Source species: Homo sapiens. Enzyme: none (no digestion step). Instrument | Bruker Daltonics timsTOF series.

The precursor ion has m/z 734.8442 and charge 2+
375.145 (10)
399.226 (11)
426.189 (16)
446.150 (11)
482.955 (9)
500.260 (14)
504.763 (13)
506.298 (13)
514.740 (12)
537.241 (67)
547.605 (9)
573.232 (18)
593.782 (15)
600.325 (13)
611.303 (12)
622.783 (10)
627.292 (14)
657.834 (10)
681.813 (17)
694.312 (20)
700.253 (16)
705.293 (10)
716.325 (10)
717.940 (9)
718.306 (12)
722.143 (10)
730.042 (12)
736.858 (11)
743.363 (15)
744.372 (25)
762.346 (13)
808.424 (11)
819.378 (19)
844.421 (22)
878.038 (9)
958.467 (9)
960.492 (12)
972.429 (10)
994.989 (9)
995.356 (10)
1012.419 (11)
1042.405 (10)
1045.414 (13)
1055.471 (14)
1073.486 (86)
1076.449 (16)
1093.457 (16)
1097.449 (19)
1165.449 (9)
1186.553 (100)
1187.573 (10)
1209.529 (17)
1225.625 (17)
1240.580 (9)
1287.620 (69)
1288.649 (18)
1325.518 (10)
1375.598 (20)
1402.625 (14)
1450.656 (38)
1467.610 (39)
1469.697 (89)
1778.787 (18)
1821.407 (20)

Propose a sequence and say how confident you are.
REITQDTNDITY
P(correct): 99%

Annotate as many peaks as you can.
399.23 (b3) | 446.15 (int DTND) | 500.26 (b4) | 537.24 (b9++) | 593.78 (b10++) | 611.30 (b5-NH3) | 743.36 (b6) | 844.42 (b7) | 958.47 (b8) | 1055.47 (b9-H2O) | 1073.49 (b9) | 1186.55 (b10) | 1187.57 (b10 13C) | 1287.62 (b11)

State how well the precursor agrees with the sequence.
The m/z should be 734.8494 in theory, so the error is -7.0 ppm.

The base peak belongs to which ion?
It is b10 at m/z 1186.553: the first 10 residues (REITQDTNDI), charge 1+.

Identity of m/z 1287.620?
Assignment for m/z 1287.620: b11, i.e. the first 11 residues (REITQDTNDIT), charge 1+.

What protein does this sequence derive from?
Tyrosine-protein phosphatase non-receptor type substrate 1 (SIRPA, P78324), residues 418 to 429.